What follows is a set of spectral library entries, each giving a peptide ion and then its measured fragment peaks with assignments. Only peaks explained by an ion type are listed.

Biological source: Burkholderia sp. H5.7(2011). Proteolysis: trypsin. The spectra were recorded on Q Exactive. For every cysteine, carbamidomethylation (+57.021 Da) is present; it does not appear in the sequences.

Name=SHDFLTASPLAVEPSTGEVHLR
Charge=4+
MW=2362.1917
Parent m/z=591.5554
MZ,Rel. Int.,annotation
167.0806,18,internal SP-H2O
171.1123,184,internal AV
173.0916,33,internal TA
175.1186,103,y1
183.1488,337,internal PL-CO
185.0916,115,internal SP
185.1277,66,internal LA
201.1229,97,internal VE-CO
211.1435,221,internal PL
213.1336,30,y3²⁺
225.0978,144,b2
229.1174,108,internal VE
253.0919,32,internal HD
268.1288,41,internal PST-H2O
282.1804,261,internal PLA
284.1962,48,internal LAV
286.1391,19,internal PST
288.2015,93,y2
298.1753,36,internal SPL
300.1554,66,internal AVE
332.5125,19,y9³⁺
340.1245,154,b3
342.1610,18,b6-H2O²⁺
351.1653,34,b6²⁺
355.6994,34,y6²⁺
369.2123,43,internal ASPL
377.6779,58,b7-H2O²⁺
381.2489,78,internal PLAV
397.2198,77,y7-H2O²⁺
406.2237,99,y7²⁺
421.1946,116,b8-H2O²⁺
425.2612,190,y3
430.2000,42,b8²⁺
449.7397,59,y8²⁺
459.2011,44,a4
469.7212,56,b9-H2O²⁺
478.7245,62,b9²⁺
487.1942,197,b4
489.2577,49,y9-H2O²⁺
498.2658,845,y9²⁺
502.2731,111,y14³⁺
510.2915,135,internal PLAVE
524.3287,187,y4
526.2596,42,b10-H2O²⁺
553.7812,371,y10-H2O²⁺
561.7781,41,b11-H2O²⁺
562.7817,62,y10²⁺
572.2774,48,a5
600.2756,242,b5
612.3213,35,y11²⁺
647.8400,98,y12²⁺
653.3709,69,y5
683.3128,212,b6-H2O
701.3230,158,b6
704.3837,38,y13²⁺
710.3928,371,y6
752.9130,67,y14²⁺
754.3499,157,b7-H2O
772.3602,183,b7
811.4413,240,y7
841.3836,400,b8-H2O
859.3923,262,b8
880.4554,18,y8-H2O
898.4725,299,y8
977.5053,35,y9-H2O
978.4949,43,y9-NH3
995.5255,999,y9
1106.5509,56,y10-H2O
1124.5660,235,y10
1223.6354,71,y11
1294.6774,99,y12
Probability: 0.99

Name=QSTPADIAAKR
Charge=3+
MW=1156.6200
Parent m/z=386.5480
MZ,Rel. Int.,annotation
84.0451,281,Q-NH3 immonium
84.0814,183,K-NH3 immonium
86.0971,999,L/I immonium
88.0401,77,D immonium
101.0716,150,a1
112.0874,42,R-NH3 immonium
115.0868,24,internal AA-CO
141.1025,192,internal PA-CO
143.0817,50,internal AA
157.1341,49,internal IA-CO
158.0928,48,y1-NH3
169.0974,148,internal PA
171.0767,134,internal ST-H2O
171.1132,65,internal TP-CO
175.1193,519,y1
185.1289,37,internal IA
187.6294,47,y3²⁺
188.1040,42,a2
189.0872,50,internal ST
198.0876,62,b2-H2O
199.0719,62,b2-NH3
199.1078,42,internal TP
200.1403,21,internal AK
216.0988,46,b2
223.1480,120,y4²⁺
279.6906,259,y5²⁺
281.1681,342,y8³⁺
284.1240,260,internal PAD
299.1358,135,b3-H2O
303.2133,107,y2
337.2043,81,y6²⁺
372.7216,198,y7²⁺
374.2516,417,y3
380.5453,74,precursor-H2O³⁺
380.8787,90,precursor-H2O³⁺ 13C
397.2087,48,internal PADI
421.2486,765,y8²⁺
428.2658,37,y4-NH3
445.2889,912,y4
467.2228,96,b5-H2O
471.7725,43,y9²⁺
558.3737,275,y5
582.2526,420,b6-H2O
673.4008,386,y6
695.3403,49,b7-H2O
744.4393,291,y7
841.4912,62,y8
Probability: 0.99

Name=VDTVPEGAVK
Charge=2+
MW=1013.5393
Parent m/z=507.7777
MZ,Rel. Int.,annotation
72.0815,731,V immonium
74.0608,130,T immonium
84.0451,97,E-H2O immonium
84.0815,220,K-NH3 immonium
101.0716,134,internal GA-CO
102.0551,20,E immonium
129.0659,18,internal GA
129.1024,327,y1-H2O
130.0865,137,y1-NH3
143.1178,70,internal AV-CO
147.1130,239,y1
171.1129,22,internal AV
173.1285,114,internal TV-CO
183.1134,43,internal TV-H2O
187.1078,174,a2
199.0713,50,internal DT-H2O
201.1232,61,internal TV
215.1029,276,b2
217.0812,21,internal DT
227.1025,49,internal PE
246.1811,47,y2
258.1071,18,internal EGA
284.1254,17,internal PEG
298.1401,299,b3-H2O
300.6718,85,y6²⁺
316.1500,201,b3
355.1609,148,internal PEGA
374.2398,98,y4
397.2079,48,b4-H2O
454.2304,150,internal PEGAV
498.7742,53,precursor-H2O²⁺
499.2703,63,precursor-NH3²⁺
503.2856,42,y5
582.3234,50,y6-H2O
600.3358,999,y6
699.4029,115,y7
800.4572,151,y8
915.4813,111,y9
Probability: 0.99

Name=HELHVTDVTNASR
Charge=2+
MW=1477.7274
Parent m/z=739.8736
MZ,Rel. Int.,annotation
110.0718,407,H immonium
175.1190,124,y1
209.1401,27,internal HV-CO
223.1561,24,internal LH-CO
237.1345,52,internal HV
239.1140,240,a2
249.0984,166,b2-H2O
251.1509,110,internal LH
262.1510,18,y2
267.1091,911,b2
333.1874,18,y3
350.2206,59,internal LHV
362.1821,625,b3-H2O
380.1930,436,b3
447.2308,45,y4
453.2097,20,internal HVTD
479.2619,29,internal ELHV
489.2557,158,a4
499.2429,19,b4-H2O
517.2520,242,b4
541.2709,23,y10-H2O²⁺
548.2808,117,y5
550.2779,231,y10²⁺
588.3278,174,a5
606.8218,178,y11²⁺
616.3218,294,b5
647.3479,451,y6
662.3336,94,y12-H2O²⁺
671.3439,152,y12²⁺
699.3563,61,b6-H2O
730.8644,284,precursor-H2O²⁺
762.3773,200,y7
832.3909,93,b7
863.4225,999,y8
931.4609,22,b8
944.4767,21,y9-H2O
962.4953,717,y9
1082.5155,25,y10-NH3
1099.5519,918,y10
1212.6359,824,y11
1341.6766,101,y12
Probability: 0.99

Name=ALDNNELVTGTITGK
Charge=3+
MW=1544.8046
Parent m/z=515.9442
MZ,Rel. Int.,annotation
129.1028,187,y1-H2O
147.1131,118,y1
157.1338,432,a2
185.1292,151,b2
186.1243,60,y2-H2O
201.1230,57,y4-NH3²⁺
204.1347,197,y2
242.1134,60,internal TGT-H2O
260.1243,73,internal TGT
287.1739,46,y3-H2O
305.1824,522,y3
330.1901,105,y7-H2O²⁺
358.1362,69,internal NNE
373.2073,50,internal TGTI
414.1981,61,b4
418.2679,134,y4
473.1635,146,internal DNNE
511.2164,80,b5-NH3
519.3134,123,y5
528.2451,99,b5
558.3233,56,y6-H2O
576.3353,459,y6
640.2574,208,b6-NH3
657.2839,369,b6
677.3839,999,y7
753.3384,114,b7-NH3
770.3634,81,b7
776.4528,350,y8
871.5251,49,y9-H2O
889.5311,76,y9
Probability: 0.99